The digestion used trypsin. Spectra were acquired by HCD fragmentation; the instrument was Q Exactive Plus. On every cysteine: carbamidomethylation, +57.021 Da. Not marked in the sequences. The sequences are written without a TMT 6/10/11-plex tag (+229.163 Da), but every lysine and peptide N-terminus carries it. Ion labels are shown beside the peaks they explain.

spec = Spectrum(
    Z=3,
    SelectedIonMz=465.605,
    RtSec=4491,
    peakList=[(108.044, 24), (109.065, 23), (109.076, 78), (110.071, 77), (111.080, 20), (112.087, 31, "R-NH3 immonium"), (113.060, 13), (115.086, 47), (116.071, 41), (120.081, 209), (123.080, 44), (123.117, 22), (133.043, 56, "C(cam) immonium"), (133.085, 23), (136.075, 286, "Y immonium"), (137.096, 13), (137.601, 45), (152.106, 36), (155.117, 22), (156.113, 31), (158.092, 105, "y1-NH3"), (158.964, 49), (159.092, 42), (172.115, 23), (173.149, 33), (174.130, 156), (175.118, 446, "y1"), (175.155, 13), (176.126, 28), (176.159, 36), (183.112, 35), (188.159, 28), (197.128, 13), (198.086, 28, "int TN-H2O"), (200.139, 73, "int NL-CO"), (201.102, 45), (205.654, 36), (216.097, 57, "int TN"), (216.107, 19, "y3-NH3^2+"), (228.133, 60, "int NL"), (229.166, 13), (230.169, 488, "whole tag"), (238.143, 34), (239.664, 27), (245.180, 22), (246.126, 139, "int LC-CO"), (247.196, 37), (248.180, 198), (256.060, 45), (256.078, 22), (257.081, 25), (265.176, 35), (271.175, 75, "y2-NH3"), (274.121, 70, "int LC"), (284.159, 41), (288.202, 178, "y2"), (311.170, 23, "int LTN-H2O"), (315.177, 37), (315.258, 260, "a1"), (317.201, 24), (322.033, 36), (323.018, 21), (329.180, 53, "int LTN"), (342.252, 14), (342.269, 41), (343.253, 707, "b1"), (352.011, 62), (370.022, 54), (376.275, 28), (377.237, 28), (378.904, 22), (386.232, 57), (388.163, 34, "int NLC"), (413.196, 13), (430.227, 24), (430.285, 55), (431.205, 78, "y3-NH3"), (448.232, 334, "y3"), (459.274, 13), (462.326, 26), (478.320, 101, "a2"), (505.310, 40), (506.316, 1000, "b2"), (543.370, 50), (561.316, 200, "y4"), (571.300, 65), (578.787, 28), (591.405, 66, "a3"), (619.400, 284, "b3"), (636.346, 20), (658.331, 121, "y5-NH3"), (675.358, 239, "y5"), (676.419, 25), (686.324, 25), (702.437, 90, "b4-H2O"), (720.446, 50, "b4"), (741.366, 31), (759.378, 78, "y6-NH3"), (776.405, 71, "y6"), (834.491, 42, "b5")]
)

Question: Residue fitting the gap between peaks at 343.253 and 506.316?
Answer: The step is 163.063; tyrosine (Y) has residue mass 163.063 and matches it.

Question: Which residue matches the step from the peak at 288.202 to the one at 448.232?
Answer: Between the peaks lies a gap of 160.030, matching cysteine (C) with carbamidomethylation, for which the residue mass is 160.031.

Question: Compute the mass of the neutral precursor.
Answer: Computed: 1393.793 Da. Method: (m/z − 1.00728) × 3.

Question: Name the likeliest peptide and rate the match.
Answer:
1. IYLTNLCLR (prob. 99%)

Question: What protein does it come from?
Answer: E3 ubiquitin-protein ligase RNF213 (Rnf213, E9Q555), residues 647 to 655.